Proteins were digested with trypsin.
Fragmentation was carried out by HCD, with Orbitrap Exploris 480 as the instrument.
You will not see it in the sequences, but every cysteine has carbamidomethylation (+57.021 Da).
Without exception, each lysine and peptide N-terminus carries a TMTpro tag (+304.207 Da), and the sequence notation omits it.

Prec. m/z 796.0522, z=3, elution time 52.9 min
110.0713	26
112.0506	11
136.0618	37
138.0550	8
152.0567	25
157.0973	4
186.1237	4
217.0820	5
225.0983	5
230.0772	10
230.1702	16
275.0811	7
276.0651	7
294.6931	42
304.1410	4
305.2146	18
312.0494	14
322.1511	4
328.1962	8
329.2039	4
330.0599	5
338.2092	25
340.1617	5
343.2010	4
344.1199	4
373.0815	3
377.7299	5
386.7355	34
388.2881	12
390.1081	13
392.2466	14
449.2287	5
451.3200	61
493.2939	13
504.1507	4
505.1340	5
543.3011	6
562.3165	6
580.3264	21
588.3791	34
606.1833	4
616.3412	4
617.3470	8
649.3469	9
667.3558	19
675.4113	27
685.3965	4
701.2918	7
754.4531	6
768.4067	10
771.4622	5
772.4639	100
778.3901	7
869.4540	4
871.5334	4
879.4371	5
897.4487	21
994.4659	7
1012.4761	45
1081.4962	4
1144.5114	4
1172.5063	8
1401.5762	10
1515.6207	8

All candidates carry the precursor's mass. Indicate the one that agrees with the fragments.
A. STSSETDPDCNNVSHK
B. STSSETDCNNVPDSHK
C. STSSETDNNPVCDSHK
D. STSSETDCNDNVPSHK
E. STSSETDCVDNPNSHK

Answer: D
b and y ion matches: 11 for A, 12 for B, 11 for C, 17 for D and 12 for E.

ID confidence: confident, 99%
Interpreted peaks:
451.3200  y1
588.3791  y2
294.6931  y2++
675.4113  y3
338.2092  y3++
772.4639  y4
386.7355  y4++
871.5334  y5
392.2466  b1
493.2939  b2
580.3264  b3
667.3558  b4
897.4487  b6
1012.4761  b7
1172.5063  b8
1401.5762  b10
1515.6207  b11
329.2039  y3-H2O++
754.4531  y4-H2O
377.7299  y4-H2O++
562.3165  b3-H2O
649.3469  b4-H2O
778.3901  b5-H2O
879.4371  b6-H2O
994.4659  b7-H2O
869.4540  a6
1144.5114  a8
217.0820  SE internal
225.0983  SH internal
230.0772  ND internal
275.0811  CN internal
276.0651  DC internal
304.1410  PSH-H2O internal
322.1511  PSH internal
344.1199  NDN internal
390.1081  DCN internal
504.1507  CNDN internal
505.1340  DCND internal
110.0713  imm. H
305.2146  whole tag